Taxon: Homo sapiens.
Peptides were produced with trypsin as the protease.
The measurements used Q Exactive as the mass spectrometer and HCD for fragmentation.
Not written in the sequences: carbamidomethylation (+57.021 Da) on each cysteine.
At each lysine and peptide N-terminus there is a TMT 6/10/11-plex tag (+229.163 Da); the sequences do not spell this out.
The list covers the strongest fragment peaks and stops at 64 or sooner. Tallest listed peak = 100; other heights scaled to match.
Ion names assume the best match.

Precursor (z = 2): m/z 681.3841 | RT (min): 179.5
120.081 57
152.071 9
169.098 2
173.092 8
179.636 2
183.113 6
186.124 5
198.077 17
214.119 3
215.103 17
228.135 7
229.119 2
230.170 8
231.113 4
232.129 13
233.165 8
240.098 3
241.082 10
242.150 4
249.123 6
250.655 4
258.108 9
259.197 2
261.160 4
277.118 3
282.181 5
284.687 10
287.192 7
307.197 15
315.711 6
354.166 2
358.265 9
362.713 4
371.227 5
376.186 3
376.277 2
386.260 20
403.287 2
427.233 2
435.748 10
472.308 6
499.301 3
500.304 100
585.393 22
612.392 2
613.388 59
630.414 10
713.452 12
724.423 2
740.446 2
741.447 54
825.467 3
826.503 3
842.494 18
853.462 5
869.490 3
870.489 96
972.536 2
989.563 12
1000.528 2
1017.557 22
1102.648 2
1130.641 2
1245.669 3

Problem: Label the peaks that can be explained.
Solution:
232.129  y2 +NV
287.192  b1 +G
386.260  b2 +V
500.304  b3 +N
613.388  b4 +L
741.447  b5 +Q
870.489  b6 +E
1017.557  b7 +F
1130.641  b8 +L
214.119  y2-H2O
215.103  y2-NH3
724.423  b5-NH3
853.462  b6-NH3
1000.528  b7-NH3
259.197  a1
358.265  a2
472.308  a3
585.393  a4
713.452  a5
842.494  a6
989.563  a7
1102.648  a8
228.135  NL internal
233.165  FL-CO internal
240.098  QE-H2O internal
242.150  LQ internal
249.123  EF-CO internal
258.108  QE internal
261.160  FL internal
277.118  EF internal
120.081  imm F
230.170  whole tag

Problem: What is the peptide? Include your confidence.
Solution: GVNLQEFLNV
Probability correct: 99%